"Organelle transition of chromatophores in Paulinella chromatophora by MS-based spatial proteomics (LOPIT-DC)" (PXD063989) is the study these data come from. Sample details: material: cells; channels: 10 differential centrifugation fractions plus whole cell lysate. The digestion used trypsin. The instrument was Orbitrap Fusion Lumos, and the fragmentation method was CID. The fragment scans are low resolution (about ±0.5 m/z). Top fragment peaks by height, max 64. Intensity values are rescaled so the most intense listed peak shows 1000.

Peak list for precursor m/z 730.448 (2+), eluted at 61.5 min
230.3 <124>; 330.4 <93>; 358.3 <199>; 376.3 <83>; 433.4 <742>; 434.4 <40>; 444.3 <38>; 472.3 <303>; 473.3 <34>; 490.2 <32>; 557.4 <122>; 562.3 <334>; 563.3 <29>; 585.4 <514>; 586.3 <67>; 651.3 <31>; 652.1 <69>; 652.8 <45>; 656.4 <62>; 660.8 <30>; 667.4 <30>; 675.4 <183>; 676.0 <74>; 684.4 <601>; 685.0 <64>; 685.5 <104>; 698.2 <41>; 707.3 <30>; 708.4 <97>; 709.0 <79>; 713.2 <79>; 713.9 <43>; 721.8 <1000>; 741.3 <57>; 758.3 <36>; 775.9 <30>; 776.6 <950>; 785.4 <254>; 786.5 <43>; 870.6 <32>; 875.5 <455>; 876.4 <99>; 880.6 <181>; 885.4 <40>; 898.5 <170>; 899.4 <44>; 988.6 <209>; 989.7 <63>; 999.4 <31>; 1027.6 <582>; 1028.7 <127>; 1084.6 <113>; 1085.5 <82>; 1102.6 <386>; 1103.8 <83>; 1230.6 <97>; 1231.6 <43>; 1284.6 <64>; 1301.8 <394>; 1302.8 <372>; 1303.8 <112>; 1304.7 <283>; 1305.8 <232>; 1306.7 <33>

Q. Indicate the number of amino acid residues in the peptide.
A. Residues: 9.

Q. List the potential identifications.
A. (tmt)-QNLVTIEGK(tmt)
Match probability: 0.99

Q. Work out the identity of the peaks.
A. 376.3 y1, 433.4 y2, 562.3 y3, 675.4 y4, 776.6 y5, 875.5 y6, 988.6 y7, 1102.6 y8, 472.3 b2, 585.4 b3, 684.4 b4, 785.4 b5, 898.5 b6, 1027.6 b7, 1084.6 b8, 667.4 b4-NH3, 880.6 b6-H2O, 444.3 a2, 557.4 a3, 656.4 a4, 870.6 a6, 358.3 b1 or y1-H2O, 721.8 parent-H2O(2+), 434.4 y2 13C, 473.3 b2 13C, 563.3 y3 13C, 586.3 b3 13C, 786.5 b5 13C, 876.4 y6 13C, 899.4 b6 13C, 989.7 y7 13C, 1028.7 b7 13C, 1085.5 b8 13C, 1103.8 y8 13C